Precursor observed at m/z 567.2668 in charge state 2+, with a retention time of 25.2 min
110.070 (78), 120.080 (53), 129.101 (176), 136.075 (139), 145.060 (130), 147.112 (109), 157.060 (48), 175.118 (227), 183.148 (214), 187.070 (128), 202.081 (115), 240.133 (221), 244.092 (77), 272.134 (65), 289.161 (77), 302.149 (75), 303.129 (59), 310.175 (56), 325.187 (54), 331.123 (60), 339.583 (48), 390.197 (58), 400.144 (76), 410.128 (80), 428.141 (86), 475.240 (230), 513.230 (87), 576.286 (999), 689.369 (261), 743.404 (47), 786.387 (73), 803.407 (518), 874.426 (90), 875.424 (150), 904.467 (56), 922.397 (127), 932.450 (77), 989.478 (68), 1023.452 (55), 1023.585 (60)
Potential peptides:
1) SGGENITWNR (secure)
PTMs: none; Theoretical neutral mass: 1132.5261 Da; Error: -6.2 ppm; Bond coverage: 8 of 9; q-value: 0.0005; Protein match: SusC-like TonB-dependent receptor (Fjoh_0403, A5FMY7); Protein positions: 462-471; Organism: Flavobacterium johnsoniae; Precursor neutral mass: 1132.519 Da; Termini: one end was not made by the enzyme; Order not shown by the fragments: S1-G2
Peaks accounted for:
175.118	y1
289.161	y2
475.240	y3
576.286	y4
689.369	y5
803.407	y6
932.450	y7
989.478	y8
145.060	b2
202.081	b3
331.123	b4
272.134	y2-NH3
786.387	y6-NH3
428.141	b5-NH3
303.129	a4
187.070	internal-GE
244.092	internal-EN

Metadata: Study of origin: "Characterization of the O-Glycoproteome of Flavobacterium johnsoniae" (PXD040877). The sample derives from Flavobacterium johnsoniae UW101. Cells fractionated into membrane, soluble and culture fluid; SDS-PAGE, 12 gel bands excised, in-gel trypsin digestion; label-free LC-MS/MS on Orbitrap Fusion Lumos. enzyme=trypsin. Instrument for these spectra: Orbitrap Fusion Lumos.